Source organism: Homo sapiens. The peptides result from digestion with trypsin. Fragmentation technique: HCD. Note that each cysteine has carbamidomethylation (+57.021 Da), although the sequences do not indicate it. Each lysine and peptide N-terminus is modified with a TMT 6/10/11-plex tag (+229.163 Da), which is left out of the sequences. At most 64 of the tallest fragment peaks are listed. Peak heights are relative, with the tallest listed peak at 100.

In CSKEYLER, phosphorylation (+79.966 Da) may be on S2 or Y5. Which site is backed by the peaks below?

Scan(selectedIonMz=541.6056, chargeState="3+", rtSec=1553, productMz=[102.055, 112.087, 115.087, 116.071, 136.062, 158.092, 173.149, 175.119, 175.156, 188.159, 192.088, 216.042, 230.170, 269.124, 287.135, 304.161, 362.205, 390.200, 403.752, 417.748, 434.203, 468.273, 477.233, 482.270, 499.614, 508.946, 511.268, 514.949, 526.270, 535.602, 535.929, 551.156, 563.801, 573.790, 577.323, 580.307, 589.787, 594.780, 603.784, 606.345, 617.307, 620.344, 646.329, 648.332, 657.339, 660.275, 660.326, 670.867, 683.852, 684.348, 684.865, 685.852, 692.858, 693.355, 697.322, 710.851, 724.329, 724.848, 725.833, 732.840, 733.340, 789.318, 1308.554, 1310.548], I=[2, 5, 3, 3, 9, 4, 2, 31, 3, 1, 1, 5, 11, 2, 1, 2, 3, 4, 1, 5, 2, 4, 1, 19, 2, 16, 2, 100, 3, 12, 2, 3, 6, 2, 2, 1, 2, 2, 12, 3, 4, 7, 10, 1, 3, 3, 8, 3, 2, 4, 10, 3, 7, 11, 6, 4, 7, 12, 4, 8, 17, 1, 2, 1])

The ions b3^2 at 417.748, b4^2 at 482.270 and y4 at 660.275 fit Y5 and not S2. The modified residue is Y5: CSKEY[Phospho]LER.

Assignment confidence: very strong
Assignments: [(102.055, "imm(E)"), (112.087, "imm(R-NH3)"), (158.092, "y1-NH3"), (175.119, "y1"), (216.042, "imm(Y(ph))"), (230.170, "whole tag"), (287.135, "y2-NH3"), (304.161, "y2"), (362.205, "a1"), (390.200, "b1"), (417.748, "b3^2"), (477.233, "b2"), (482.270, "b4^2"), (508.946, "precursor-H3PO4^3"), (535.602, "precursor-H2O^3"), (535.929, "precursor-NH3^3"), (573.790, "y6^2"), (594.780, "b5-H2O^2"), (603.784, "b5^2"), (617.307, "y7^2"), (660.275, "y4"), (660.326, "b6^2"), (724.848, "b7^2"), (789.318, "y5")]